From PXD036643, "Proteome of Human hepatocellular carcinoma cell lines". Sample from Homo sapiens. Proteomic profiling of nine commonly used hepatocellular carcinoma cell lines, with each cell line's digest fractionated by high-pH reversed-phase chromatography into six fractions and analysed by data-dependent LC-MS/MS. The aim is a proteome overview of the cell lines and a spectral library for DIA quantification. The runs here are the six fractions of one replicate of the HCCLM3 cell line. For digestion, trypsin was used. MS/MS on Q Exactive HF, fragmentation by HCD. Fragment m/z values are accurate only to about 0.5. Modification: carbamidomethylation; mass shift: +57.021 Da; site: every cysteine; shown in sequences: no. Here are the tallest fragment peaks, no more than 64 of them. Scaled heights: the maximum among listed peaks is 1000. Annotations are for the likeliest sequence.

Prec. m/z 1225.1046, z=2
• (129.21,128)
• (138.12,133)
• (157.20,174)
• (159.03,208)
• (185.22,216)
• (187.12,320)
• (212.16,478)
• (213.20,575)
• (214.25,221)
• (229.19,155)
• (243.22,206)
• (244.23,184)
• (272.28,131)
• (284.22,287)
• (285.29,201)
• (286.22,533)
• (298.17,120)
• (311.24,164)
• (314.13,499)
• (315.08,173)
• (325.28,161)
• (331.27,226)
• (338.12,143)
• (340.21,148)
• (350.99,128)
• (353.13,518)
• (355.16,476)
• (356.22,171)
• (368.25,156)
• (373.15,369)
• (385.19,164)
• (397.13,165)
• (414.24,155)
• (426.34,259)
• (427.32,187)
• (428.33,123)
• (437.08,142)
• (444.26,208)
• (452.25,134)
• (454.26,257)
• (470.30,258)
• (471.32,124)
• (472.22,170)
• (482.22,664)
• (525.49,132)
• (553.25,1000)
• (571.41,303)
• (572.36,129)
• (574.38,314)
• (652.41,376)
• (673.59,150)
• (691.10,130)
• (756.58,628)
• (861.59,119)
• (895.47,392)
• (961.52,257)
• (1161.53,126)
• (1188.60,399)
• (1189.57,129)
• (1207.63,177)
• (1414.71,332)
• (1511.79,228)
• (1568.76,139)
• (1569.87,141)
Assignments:
y2: 272.28
y4: 470.30
y8: 961.52
y11: 1188.60
y13: 1414.71
y14: 1511.79
y14^2: 756.58
y15: 1568.76
b2: 187.12
b5: 472.22
y1-18: 157.20
y4-18: 452.25
b4-18: 355.16
b5-18: 454.26
b6-18: 553.25
a2: 159.03
a5: 444.26
b4 or y3: 373.15
y5 or b6: 571.41
y11 13C: 1189.57
y15 13C: 1569.87
Sequence: SVGEVVPNVGPPEGAVTCETPTPR
P(correct): 0.98
Molecular formula: C104H169N29O37S | Theoretical neutral mass: 2448.1955 Da | Precursor mass error: -0.3 ppm | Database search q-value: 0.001 | Species: Homo sapiens | Observed mass: 2448.195 Da | Specificity: one end was not made by the enzyme | Order taken from the database: S1-V2, G3-V5, V6-V9, P12-E13, G14-V16, T17-T20, P21-T22, P23-R24